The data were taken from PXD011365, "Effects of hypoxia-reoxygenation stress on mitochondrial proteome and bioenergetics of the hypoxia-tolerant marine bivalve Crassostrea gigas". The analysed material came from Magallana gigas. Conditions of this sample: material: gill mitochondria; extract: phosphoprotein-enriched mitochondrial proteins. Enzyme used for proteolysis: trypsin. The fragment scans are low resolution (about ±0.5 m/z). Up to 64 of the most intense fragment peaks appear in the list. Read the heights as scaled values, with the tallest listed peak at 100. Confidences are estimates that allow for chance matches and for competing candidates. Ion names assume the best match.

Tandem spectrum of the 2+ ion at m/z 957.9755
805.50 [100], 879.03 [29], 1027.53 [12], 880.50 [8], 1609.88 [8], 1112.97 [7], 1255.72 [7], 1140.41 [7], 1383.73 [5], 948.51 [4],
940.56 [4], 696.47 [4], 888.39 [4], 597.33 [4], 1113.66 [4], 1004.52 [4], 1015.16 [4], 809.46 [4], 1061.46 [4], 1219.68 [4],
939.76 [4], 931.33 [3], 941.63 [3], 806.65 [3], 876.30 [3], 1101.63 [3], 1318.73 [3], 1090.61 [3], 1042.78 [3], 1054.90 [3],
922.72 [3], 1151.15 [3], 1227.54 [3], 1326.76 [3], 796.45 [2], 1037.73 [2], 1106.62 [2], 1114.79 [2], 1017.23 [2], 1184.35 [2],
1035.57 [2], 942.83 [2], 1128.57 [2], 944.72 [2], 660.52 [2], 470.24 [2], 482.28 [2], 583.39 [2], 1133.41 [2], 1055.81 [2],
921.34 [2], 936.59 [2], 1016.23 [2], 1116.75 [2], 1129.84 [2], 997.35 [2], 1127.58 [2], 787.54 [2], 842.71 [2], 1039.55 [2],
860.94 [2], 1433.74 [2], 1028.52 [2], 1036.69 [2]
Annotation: y_4 482.28; y_5 597.33; y_6 696.47; y_15^2 805.50; y_7 809.46; y_16^2 879.03; y_8 880.50; b_9 888.39; y_9 1027.53; y_9 M+1 1028.52; b_10 1035.57; b_10 M+1 1036.69; b_11 1106.62; b_12 1219.68; y_11 1255.72; b_13 1318.73; y_12 1326.76; y_13 1383.73; b_14 1433.74; y_15 1609.88
Best candidate: SAFPEGADIFALVDSTFK
P(correct): 0.99
Mods: none | Chemical formula: C89H131N19O28 | Theoretical neutral mass: 1913.9411 Da | Precursor mass error: -2.4 ppm | Bonds covered: 11 of 17 | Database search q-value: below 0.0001 | Measured neutral mass: 1913.936 Da | Order not shown by the fragments: S1-A2, P4-E5, D8-I9, S15-K18